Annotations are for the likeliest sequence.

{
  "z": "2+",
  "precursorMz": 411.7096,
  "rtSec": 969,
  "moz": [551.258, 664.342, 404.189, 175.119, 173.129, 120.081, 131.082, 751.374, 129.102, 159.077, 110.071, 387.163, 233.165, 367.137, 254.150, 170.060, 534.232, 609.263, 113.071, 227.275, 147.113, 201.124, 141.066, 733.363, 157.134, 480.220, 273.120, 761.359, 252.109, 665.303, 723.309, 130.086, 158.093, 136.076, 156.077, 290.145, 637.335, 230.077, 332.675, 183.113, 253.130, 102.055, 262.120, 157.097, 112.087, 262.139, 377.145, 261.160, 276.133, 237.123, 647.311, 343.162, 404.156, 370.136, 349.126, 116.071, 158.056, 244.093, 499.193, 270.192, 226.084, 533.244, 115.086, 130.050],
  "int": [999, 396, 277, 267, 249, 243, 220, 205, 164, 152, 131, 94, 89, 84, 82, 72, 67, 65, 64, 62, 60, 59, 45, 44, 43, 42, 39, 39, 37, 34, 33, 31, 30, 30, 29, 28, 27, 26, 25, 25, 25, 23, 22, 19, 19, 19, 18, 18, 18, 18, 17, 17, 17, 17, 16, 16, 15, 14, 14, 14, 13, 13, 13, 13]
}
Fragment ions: 175.119 = y1 +R | 290.145 = y2 +D | 404.189 = y3 +N | 551.258 = y4 +F | 276.133 = y4++ | 664.342 = y5 +L | 332.675 = y5++ | 751.374 = y6 +S | 159.077 = b2 +AS | 158.093 = y1-NH3 | 273.120 = y2-NH3 | 387.163 = y3-NH3 | 533.244 = y4-H2O | 534.232 = y4-NH3 | 647.311 = y5-NH3 | 733.363 = y6-H2O | 141.066 = b2-H2O | 254.150 = b3-H2O | 131.082 = a2 | 173.129 = int SL-CO | 183.113 = int SL-H2O | 201.124 = int SL | 230.077 = int ND | 233.165 = int LF-CO | 261.160 = int LF | 262.120 = int FN | 377.145 = int FND | 112.087 = imm(R-NH3) | 120.081 = imm(F)
Sequences that fit: {"ASLFNDR": 0.99}
Mods: none; Elemental formula: C35H55N11O12; Mass error: +1.8 ppm; Residues whose order the peaks leave open: none

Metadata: The sample was digested using trypsin. Fragmentation by HCD.